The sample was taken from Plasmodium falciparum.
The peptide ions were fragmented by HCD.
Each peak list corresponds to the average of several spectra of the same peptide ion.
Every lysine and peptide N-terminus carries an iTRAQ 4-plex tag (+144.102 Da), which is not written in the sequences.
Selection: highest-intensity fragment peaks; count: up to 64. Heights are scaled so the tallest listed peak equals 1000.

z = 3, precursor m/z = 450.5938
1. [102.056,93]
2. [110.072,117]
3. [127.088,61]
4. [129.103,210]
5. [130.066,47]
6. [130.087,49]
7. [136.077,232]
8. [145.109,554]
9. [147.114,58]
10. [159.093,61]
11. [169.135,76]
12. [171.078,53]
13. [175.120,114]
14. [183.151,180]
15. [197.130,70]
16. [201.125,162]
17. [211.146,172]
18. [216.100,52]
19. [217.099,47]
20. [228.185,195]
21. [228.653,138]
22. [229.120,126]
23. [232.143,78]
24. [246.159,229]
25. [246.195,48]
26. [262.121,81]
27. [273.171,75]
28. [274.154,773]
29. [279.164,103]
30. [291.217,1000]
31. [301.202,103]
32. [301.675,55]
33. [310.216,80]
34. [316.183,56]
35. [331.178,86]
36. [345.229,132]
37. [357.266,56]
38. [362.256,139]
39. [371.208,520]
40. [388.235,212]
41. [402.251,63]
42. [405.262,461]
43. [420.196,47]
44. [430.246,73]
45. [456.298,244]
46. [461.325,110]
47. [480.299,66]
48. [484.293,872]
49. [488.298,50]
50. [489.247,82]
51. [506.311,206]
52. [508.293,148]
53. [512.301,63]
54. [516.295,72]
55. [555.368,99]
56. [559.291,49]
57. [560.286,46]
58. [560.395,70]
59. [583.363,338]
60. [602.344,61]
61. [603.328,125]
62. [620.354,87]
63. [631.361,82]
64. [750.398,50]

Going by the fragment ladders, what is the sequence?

The precursor sits at m/z 450.5938 with charge 3+, so the neutral mass is 1348.760 Da.

y ions: C-terminus first, starting mass water plus a proton (19.018):
y1 291.217: +272.199 = K(+144.10)
y2 405.262: +114.045 = N
y3 506.311: +101.049 = T
y4 620.354: +114.043 = N
End of the y ladder to MH+: 729.41 = an unresolved gap

b ladder, starting at 1.007 for a proton, read from the N-terminus:
b1 274.154: +273.147 = E with the terminal +144.10
b2 371.208: +97.054 = P
b3 484.293: +113.085 = L/I
b4 583.363: +99.070 = V

Given the precursor mass, the b ion at 583.363 and the y ion at 620.354 break bonds that are 147.06 apart: F

The match is the peptide EPIVFNTNK. Its calculated mass is 1348.759 Da. The steps do not tell L from I, so the letters chosen there are not shown by the ladders.

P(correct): 99%
Fragment matches: [(291.217, "y1"), (405.262, "y2"), (506.311, "y3"), (620.354, "y4"), (274.154, "b1"), (371.208, "b2"), (484.293, "b3"), (583.363, "b4"), (388.235, "y2-NH3"), (488.298, "y3-H2O"), (602.344, "y4-H2O"), (603.328, "y4-NH3"), (301.675, "y4-H2O++"), (750.398, "y5-NH3"), (246.159, "a1"), (456.298, "a3"), (555.368, "a4"), (183.151, "internal PI-CO"), (211.146, "internal PI"), (216.100, "internal NT"), (262.121, "internal FN"), (310.216, "internal PIV"), (102.056, "imm E"), (145.109, "tag ion")]